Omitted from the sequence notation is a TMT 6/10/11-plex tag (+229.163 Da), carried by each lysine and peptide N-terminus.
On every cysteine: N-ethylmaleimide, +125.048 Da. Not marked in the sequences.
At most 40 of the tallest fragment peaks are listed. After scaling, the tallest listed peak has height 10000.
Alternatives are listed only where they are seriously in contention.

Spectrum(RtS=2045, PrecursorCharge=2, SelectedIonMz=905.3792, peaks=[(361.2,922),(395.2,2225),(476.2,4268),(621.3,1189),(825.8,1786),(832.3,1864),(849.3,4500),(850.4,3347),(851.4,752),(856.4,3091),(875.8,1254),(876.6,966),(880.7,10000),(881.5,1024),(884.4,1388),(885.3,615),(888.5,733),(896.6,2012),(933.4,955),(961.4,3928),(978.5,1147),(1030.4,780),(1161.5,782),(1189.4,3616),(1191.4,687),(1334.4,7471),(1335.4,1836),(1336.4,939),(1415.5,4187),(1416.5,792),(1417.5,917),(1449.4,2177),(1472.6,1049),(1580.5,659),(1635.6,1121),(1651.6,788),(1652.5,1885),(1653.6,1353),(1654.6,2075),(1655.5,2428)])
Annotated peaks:
395.2  y3+ +GYR
621.3  y5+ +PE
849.3  y6+ +C
978.5  y7+ +E
1334.4  y9+ +CQ
1449.4  y10+ +D
361.2  b1+ +M
476.2  b2+ +D
832.3  b4+ +CQ
961.4  b5+ +E
1189.4  b6+ +C
1415.5  b8+ +PE
1472.6  b9+ +G
1635.6  b10+ +Y
933.4  a5+
1161.5  a6+
896.6  prec-H2O++
1335.4  y9+ iso1
1416.5  b8+ iso1
First choice: MDCQECPEGYR - 99%
Modified residues: only the fixed ones | Explained intensity: 55% | Bond coverage: 8 of 10 | From protein: Filamin-A (Flna, Q8BTM8) | Residues: 2474-2484 | Measured neutral mass: 1808.744 Da | Residues whose order the peaks leave open: C3-Q4, P7-E8

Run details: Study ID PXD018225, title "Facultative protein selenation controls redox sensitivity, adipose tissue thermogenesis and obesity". Species: Mus musculus. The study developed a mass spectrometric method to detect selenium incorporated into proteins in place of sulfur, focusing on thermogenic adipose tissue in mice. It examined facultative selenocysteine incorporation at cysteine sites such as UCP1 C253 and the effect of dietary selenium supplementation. enzyme=trypsin. Fragment spectra were generated by CID and measured on LTQ Orbitrap Velos. MS2 resolution: low (0.5 m/z tolerance).